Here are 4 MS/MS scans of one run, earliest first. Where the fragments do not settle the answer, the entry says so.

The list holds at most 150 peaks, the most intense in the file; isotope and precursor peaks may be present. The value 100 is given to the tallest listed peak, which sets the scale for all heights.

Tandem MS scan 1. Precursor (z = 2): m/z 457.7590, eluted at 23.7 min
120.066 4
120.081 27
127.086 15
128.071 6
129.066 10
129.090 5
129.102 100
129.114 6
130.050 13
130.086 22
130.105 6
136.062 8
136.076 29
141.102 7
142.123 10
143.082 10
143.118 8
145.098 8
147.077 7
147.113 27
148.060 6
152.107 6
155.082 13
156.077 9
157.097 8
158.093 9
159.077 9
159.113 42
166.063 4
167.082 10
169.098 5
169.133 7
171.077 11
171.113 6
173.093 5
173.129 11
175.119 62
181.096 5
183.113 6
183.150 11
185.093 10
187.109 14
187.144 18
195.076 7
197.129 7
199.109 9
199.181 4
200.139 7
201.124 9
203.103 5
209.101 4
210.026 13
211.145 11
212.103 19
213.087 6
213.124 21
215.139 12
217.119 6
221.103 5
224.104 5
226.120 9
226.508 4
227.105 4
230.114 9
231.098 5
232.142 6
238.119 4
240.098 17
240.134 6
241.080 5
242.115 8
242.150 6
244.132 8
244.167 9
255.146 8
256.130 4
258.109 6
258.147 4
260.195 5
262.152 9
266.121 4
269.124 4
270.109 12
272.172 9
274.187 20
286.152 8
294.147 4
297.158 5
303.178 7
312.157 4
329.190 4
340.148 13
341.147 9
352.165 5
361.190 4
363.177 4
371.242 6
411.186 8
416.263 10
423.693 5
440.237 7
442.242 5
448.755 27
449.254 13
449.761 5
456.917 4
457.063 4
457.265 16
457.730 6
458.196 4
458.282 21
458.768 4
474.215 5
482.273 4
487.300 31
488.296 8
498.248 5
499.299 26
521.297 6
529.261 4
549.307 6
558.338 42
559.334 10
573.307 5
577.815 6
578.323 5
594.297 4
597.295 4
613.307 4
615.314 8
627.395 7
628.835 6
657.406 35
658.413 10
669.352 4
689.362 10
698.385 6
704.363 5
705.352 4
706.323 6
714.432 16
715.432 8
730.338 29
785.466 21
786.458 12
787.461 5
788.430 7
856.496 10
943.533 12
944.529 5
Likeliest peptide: QEVAALQR
Probability correct: 99%
Modifications: none
Formula: C38H67N13O13
Precursor error: +5.8 ppm
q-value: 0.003
Protein match: Protein CASP (SEUCBS140593_001479, A0ABP0AYJ0)
Peak labels:
- y1, 175.119
- y2, 303.178
- y3, 416.263
- y4, 487.300
- y5, 558.338
- y6, 657.406
- b2, 258.109
- y1-NH3, 158.093
- y2-NH3, 286.152
- b2-H2O, 240.098
- b2-NH3, 241.080
- b3-NH3, 340.148
- b4-NH3, 411.186
- a2, 230.114
- p-H2O^2, 448.755
- int VAA, 242.150
- Imm-R, 129.114
- p-H2O^2 M+1, 449.254
- y6 M+1, 658.413

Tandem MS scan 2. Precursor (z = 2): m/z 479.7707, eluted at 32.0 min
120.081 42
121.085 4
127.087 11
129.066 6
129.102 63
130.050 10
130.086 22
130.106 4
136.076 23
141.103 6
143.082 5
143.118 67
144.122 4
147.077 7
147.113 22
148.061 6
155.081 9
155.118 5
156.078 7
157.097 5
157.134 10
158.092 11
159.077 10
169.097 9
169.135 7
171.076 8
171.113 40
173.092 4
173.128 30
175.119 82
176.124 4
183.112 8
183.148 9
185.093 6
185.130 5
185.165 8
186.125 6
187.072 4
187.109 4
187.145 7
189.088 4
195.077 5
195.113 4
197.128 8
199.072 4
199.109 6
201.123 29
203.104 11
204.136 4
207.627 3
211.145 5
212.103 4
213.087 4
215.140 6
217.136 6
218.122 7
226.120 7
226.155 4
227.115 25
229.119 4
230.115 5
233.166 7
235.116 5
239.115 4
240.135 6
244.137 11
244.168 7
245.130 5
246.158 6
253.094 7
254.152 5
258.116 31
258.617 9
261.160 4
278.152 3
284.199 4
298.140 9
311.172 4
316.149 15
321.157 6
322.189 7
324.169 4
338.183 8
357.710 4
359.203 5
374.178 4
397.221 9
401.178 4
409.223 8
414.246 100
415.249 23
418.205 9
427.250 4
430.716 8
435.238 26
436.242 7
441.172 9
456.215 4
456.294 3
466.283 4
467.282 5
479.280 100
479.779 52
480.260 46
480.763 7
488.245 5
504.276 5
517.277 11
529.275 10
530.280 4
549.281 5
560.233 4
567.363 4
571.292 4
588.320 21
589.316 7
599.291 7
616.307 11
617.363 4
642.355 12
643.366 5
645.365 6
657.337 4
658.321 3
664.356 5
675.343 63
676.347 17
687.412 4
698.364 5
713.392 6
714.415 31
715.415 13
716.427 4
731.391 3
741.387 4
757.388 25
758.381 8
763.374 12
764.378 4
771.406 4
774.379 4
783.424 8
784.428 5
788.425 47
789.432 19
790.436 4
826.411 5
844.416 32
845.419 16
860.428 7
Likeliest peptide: AVLSAVQDR
Probability correct: 90%
Modifications: none
Formula: C40H71N13O14
Precursor error: +2.6 ppm
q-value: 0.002
Peak labels:
- y1, 175.119
- y3, 418.205
- y4, 517.277
- y6, 675.343
- y7, 788.425
- b2, 171.113
- b3, 284.199
- y1-NH3, 158.092
- y3-NH3, 401.178
- y6-H2O, 657.337
- y6-NH3, 658.321
- y7-NH3, 771.406
- a2, 143.118
- a2 M+1, 144.122
- y1 M+1, 176.124
- y6 M+1, 676.347
- y7 M+1, 789.432
- y7 M+2, 790.436

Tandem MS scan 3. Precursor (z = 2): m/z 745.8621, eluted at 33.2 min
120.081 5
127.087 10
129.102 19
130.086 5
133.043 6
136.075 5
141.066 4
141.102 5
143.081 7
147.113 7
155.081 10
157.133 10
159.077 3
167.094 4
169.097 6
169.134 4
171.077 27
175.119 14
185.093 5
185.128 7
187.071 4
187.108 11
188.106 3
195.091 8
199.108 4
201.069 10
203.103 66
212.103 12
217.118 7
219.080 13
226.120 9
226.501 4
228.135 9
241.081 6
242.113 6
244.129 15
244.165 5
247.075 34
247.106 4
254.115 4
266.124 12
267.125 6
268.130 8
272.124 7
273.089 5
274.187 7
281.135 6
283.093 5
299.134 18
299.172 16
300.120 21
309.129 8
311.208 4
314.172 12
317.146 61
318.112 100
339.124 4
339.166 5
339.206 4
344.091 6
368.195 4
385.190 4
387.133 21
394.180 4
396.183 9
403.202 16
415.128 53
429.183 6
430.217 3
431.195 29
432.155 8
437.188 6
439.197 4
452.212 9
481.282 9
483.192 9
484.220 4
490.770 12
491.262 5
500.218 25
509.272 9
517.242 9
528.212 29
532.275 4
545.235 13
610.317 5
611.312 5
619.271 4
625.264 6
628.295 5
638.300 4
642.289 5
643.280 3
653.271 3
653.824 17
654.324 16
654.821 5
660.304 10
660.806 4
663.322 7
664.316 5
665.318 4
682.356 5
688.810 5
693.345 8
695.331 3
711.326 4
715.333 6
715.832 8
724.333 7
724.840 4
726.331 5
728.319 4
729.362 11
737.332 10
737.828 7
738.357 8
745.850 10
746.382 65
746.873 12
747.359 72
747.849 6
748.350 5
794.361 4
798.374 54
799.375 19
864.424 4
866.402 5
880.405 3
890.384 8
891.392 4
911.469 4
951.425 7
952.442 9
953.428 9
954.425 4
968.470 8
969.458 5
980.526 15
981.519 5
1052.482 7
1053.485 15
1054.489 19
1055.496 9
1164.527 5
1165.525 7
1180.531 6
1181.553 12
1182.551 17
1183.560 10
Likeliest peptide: unidentified

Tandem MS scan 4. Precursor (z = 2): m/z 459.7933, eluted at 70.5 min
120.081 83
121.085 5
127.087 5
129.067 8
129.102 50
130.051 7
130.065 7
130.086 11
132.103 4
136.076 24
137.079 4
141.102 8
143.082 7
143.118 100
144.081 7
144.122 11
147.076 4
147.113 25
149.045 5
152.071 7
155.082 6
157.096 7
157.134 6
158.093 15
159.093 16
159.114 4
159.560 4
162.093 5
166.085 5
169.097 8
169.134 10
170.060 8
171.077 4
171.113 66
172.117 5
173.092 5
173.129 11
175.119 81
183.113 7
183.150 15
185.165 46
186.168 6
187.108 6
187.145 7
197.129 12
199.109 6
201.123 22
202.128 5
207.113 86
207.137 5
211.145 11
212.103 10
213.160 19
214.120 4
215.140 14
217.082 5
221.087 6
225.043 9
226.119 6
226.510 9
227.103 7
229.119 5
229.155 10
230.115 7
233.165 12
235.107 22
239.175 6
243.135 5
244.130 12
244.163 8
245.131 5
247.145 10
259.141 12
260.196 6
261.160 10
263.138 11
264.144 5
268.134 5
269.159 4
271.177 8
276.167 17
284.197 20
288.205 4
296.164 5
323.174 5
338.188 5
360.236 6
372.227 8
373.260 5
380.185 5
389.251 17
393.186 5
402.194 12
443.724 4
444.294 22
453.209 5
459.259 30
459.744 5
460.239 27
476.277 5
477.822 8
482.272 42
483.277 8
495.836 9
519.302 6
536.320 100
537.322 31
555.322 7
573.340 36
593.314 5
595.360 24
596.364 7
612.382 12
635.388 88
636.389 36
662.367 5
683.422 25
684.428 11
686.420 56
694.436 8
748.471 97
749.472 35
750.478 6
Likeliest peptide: AVIVFLTR
Probability correct: 95%
Modifications: none
Formula: C44H75N11O10
Precursor error: +2.4 ppm
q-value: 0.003
Protein match: Mannan polymerase II complex ANP1 subunit (SEUCBS140593_000484, A0ABP0AQ48)
Peak labels:
- y1, 175.119
- y2, 276.167
- y3, 389.251
- y4, 536.320
- y5, 635.388
- y6, 748.471
- b2, 171.113
- b3, 284.197
- y1-NH3, 158.093
- y2-NH3, 259.141
- y3-NH3, 372.227
- a2, 143.118
- int VI-CO, 185.165
- int LT-CO, 187.145
- int LT-H2O, 197.129
- int VI, 213.160
- int LT, 215.140
- int FL-CO, 233.165
- int VF, 247.145
- int FL, 261.160
- Imm-F, 120.081
- Imm-F M+1, 121.085
- a2 M+1, 144.122
- b2 M+1, 172.117
- int VI-CO M+1, 186.168
- y4 M+1, 537.322
- y5 M+1, 636.389
- y6 M+1, 749.472
- y6 M+2, 750.478

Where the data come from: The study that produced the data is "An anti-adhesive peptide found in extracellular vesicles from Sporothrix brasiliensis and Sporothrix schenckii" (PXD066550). Material from Sporothrix sp. was analysed. EVs lyophilized, bead-lysed in 8 M urea, reduced (DTT), alkylated (iodoacetamide), trypsin-digested, stage-tip desalted; nanoLC C18 90-min gradient on Orbitrap Exploris 480, DDA with HCD. Proteins were subjected to digestion with trypsin. Data were collected with HCD fragmentation on Orbitrap Exploris 480.